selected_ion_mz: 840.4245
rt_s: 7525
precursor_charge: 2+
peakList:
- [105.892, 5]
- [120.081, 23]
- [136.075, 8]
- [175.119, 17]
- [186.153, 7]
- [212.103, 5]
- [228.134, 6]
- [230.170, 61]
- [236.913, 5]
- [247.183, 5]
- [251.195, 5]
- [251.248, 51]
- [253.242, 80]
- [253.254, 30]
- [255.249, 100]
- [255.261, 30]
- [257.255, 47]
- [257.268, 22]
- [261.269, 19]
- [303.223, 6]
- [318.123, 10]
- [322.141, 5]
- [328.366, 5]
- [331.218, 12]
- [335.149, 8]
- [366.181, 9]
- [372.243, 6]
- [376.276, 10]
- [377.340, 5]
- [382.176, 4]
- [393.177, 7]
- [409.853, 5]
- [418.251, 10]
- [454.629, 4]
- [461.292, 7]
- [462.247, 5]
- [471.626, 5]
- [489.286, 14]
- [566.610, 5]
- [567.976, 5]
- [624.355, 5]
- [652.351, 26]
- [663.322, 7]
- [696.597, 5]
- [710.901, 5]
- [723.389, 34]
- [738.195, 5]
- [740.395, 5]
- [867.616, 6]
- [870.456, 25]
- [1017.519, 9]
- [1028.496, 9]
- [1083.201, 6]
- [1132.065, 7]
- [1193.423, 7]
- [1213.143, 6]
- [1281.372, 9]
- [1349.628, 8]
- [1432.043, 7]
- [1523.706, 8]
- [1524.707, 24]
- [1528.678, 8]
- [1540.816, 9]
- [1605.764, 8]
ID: [+229.1629]-TSAYAFFVQTC[+57.0215]R
Confidence: secure
Mods: a TMT 6/10/11-plex tag on the N-terminus and carbamidomethylation on C11
Chemical formula: C73[13C]4H115N18[15N]O21S
Precursor mass error: +0.3 ppm
Species: Cyprinodon variegatus
Measured neutral mass: 1678.834 Da
Annotated peaks: 120.081 imm F, 136.075 imm Y, 175.119 y1, 230.170 tag ion, 303.223 a1, 318.123 y2-17, 322.141 internal-SAY, 331.218 b1, 335.149 y2, 366.181 internal-AFF, 382.176 internal-YAF, 393.177 internal-SAYA, 418.251 b2, 461.292 a3, 489.286 b3, 624.355 a4, 652.351 b4, 663.322 y5, 723.389 b5, 870.456 b6, 1017.519 b7, 1028.496 y8, 1349.628 y11

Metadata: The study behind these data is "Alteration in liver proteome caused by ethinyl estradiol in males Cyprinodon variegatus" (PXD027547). Species sampled: Cyprinodon variegatus. The proteins underwent trypsin digestion. The mass spectrometer was LTQ Orbitrap Elite.